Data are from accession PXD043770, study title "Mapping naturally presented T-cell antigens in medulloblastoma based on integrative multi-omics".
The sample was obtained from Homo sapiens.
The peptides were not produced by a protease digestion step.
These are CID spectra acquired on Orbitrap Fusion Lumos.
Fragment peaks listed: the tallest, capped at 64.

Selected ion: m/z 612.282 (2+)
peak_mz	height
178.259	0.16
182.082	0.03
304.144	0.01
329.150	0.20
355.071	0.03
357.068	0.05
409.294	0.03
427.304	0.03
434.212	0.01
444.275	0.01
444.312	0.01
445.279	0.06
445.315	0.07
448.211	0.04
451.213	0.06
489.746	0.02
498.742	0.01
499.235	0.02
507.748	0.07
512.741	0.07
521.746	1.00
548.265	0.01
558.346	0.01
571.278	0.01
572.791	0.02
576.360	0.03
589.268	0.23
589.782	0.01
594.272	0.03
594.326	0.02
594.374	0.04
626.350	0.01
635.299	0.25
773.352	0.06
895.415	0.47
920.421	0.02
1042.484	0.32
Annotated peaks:
* 182.082 = y1
* 304.144 = b2
* 329.150 = y2
* 448.211 = b7(2+)
* 451.213 = b3
* 512.741 = b8-18(2+)
* 521.746 = b8(2+)
* 548.265 = b4
* 589.268 = y4
* 635.299 = b5
* 773.352 = y6
* 895.415 = b7
* 920.421 = y7
* 1042.484 = b8
Peptide: RM[+15.9949]FPSPYFY
How sure: almost certain, 99%
PTMs: oxidation on M2
Intensity explained: 78%
Bonds covered: 6 of 8
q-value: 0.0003
Measured neutral mass: 1222.549 Da
Order taken from the database: R1-M2, P6-Y7